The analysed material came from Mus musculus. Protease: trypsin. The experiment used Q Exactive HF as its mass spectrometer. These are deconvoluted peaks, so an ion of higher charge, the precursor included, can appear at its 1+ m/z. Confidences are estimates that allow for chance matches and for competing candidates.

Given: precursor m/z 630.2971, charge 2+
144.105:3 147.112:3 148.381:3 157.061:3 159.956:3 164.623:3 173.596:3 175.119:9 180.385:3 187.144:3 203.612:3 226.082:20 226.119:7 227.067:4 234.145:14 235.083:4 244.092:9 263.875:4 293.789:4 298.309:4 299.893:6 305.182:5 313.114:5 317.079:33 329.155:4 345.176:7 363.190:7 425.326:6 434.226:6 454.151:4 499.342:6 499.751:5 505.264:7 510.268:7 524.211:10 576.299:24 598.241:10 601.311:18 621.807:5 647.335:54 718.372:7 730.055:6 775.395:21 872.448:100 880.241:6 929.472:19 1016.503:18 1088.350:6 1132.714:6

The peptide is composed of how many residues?
It has 14 residues.

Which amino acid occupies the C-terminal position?
The residue is lysine (K).

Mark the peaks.
147.112 (y_1 +K); 234.145 (y_2 +S); 363.190 (y_3 +E); 434.226 (y_4 +A); 505.264 (y_5 +A); 576.299 (y_6 +A); 647.335 (y_7 +A); 718.372 (y_8 +A); 775.395 (y_9 +G); 872.448 (y_10 +P); 929.472 (y_11 +G); 1016.503 (y_12 +S); 244.092 (b_2 +EN); 345.176 (y_3-H2O); 499.751 (y_12-H2O^2); 226.082 (b_2-H2O); 227.067 (b_2-NH3); 313.114 (b_3-H2O); 524.211 (b_6-H2O); 226.119 (internal-PGA)

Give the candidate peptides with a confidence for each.
1. ENSGPGAAAAAESK (99%)

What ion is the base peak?
The peak at m/z 872.448 comes from y_10, that is, the last 10 residues (PGAAAAAESK), charge 1+.

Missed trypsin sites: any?
It has none.